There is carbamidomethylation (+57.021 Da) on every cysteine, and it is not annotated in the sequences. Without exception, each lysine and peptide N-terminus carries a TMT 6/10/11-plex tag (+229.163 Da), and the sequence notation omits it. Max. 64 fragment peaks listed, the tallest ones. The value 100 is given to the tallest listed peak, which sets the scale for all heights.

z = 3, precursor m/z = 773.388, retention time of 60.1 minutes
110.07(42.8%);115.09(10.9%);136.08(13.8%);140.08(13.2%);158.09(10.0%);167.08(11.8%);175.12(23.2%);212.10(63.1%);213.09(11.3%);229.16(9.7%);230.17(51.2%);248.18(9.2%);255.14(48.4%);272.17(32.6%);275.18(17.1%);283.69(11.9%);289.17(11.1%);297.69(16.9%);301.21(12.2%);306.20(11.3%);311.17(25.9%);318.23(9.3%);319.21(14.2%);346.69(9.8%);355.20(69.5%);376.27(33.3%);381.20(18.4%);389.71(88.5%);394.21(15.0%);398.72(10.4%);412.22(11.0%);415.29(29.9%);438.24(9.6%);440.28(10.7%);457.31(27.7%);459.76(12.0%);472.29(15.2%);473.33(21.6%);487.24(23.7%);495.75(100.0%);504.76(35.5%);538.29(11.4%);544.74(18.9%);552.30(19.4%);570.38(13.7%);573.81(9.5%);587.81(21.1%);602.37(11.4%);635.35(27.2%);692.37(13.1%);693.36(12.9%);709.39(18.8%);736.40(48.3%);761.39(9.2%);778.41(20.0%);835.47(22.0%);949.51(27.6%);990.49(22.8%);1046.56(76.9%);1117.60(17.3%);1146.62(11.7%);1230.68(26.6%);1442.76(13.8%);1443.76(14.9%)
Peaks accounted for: y1 +R (175.12), y2 +P (272.17), y4 +SL (472.29), y5 +Y (635.35), y6 +T (736.40), y7 +V (835.47), y8 +N (949.51), y9 +P (1046.56), y10 +A (1117.60), y11 +L (1230.68), y13 +PD (1442.76), b1 +A (301.21), b2 +R (457.31), b2 2+ (229.16), b3 2+ +H (297.69), b4 +D (709.39), b4 2+ (355.20), b7 2+ +S[Phospho]PD (544.74), y1-NH3 (158.09), y2-NH3 (255.14), b2-NH3 (440.28), b3-NH3 2+ (289.17), b4-NH3 (692.37), b4-NH3 2+ (346.69), b5-H3PO4 (778.41), b5-H3PO4 2+ (389.71), b6-H3PO4 2+ (438.24), b7-H3PO4 (990.49), b7-H3PO4 2+ (495.75), b8-H3PO4 2+ (552.30), b9-H3PO4 2+ (587.81), b11-H3PO4 2+ (693.36), int(PN) (212.10), int(PD) (213.09), int(PNV) (311.17), int(PNVT) (412.22), imm. H (110.07), imm. Y (136.08), cleaved tag (230.17), y13 13C (1443.76)
Candidate: ARHDS[Phospho]PDLAPNVTYSLPR
Assignment confidence: confident
Elemental formula: C95[13C]4H158N28[15N]O33P
Calculated monoisotopic mass: 2317.1419 Da
Intensity explained: 75%
Bonds covered: 15 of 17
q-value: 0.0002
Species: Homo sapiens
Neutral mass: 2317.142 Da

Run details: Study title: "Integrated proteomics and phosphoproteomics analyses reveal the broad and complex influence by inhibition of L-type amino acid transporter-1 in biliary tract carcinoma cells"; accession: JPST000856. Organism: Homo sapiens. Recorded for this sample: strain: KKU-100; material: biliary tract cancer cells; extract: IMAC phosphopeptide enrichment. The peptides come from proteins digested with trypsin. MS instrument: Q Exactive.